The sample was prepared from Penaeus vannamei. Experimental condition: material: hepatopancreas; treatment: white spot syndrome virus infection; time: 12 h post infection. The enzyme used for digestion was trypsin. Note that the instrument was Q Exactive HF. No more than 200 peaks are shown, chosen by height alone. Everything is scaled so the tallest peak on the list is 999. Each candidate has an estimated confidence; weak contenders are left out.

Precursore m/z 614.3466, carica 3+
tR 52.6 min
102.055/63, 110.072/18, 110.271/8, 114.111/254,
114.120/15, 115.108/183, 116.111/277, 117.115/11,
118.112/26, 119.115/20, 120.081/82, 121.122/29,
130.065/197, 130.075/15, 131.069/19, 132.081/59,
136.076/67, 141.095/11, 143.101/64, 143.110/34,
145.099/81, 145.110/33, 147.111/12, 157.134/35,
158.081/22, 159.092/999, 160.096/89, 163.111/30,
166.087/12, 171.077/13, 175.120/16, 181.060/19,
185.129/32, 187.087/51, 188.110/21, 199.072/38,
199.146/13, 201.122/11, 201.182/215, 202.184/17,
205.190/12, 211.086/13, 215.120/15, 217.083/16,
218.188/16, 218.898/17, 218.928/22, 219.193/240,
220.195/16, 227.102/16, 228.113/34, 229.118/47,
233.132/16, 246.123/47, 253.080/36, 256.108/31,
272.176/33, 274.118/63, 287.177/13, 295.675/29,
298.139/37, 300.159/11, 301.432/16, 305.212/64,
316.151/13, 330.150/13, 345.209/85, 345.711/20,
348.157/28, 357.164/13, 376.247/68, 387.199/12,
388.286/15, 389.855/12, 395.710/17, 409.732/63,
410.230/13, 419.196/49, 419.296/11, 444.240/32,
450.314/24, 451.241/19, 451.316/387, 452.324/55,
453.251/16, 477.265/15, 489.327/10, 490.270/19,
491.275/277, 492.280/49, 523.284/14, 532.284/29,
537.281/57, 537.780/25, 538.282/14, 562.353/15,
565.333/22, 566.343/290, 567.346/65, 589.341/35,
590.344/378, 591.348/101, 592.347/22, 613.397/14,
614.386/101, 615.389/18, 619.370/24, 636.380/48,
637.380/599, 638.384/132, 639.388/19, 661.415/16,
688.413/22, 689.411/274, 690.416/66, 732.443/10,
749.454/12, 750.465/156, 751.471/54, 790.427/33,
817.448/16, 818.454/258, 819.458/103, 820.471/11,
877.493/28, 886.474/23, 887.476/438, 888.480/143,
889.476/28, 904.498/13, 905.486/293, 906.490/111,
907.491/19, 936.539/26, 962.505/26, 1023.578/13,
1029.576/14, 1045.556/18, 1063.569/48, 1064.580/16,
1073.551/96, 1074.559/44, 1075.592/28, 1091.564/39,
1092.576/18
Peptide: [iTRAQ8plex]-ADVVESWIADK[iTRAQ8plex] [0.99]
Modified residues: an iTRAQ 8-plex tag on the N-terminus and an iTRAQ 8-plex tag on K11
Chemical formula: C69[13C]14H133N19[15N]2O25
Calculated mass: 1840.0192 Da
Precursor error: -0.7 ppm
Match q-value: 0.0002
From protein: Spectrin alpha chain (C7M84_018870, A0A3R7LUE4)
Position in protein: 1933-1943
Organism: Penaeus vannamei
Order taken from the database: none
Annotation: 451.316 (y1), 566.343 (y2), 637.380 (y3), 750.465 (y4), 936.539 (y5), 1023.578 (y6), 376.247 (b1), 491.275 (b2), 590.344 (b3), 689.411 (b4), 818.454 (b5), 905.486 (b6), 1091.564 (b7), 619.370 (y3-18), 887.476 (b6-18), 1073.551 (b7-18), 562.353 (a3), 661.415 (a4), 877.493 (a6), 1063.569 (a7), 157.134 (internal-IA-28), 185.129 (internal-IA), 199.072 (internal-ES-18), 199.146 (internal-VV), 201.122 (internal-VE-28), 217.083 (internal-ES), 229.118 (internal-VE), 246.123 (internal-SW-28), 256.108 (internal-SW-18), 274.118 (internal-SW), 298.139 (internal-VES-18), 316.151 (internal-VES), 387.199 (internal-SWI), 102.055 (imm(E)), 159.092 (imm(W)), 305.212 (whole tag), 114.111 (reporter), 114.120 (reporter), 115.108 (reporter), 116.111 (reporter), 117.115 (reporter), 118.112 (reporter), 119.115 (reporter), 121.122 (reporter), 160.096 (imm(W) isotope), 452.324 (y1 isotope), 492.280 (b2 isotope), 567.346 (y2 isotope), 591.348 (b3 isotope), 592.347 (b3 2nd isotope), 638.384 (y3 isotope), 639.388 (y3 2nd isotope), 690.416 (b4 isotope), 751.471 (y4 isotope), 819.458 (b5 isotope), 888.480 (b6-18 isotope), 889.476 (b6-18 2nd isotope), 906.490 (b6 isotope), 907.491 (b6 2nd isotope), 1064.580 (a7 isotope), 1074.559 (b7-18 isotope), 1092.576 (b7 isotope)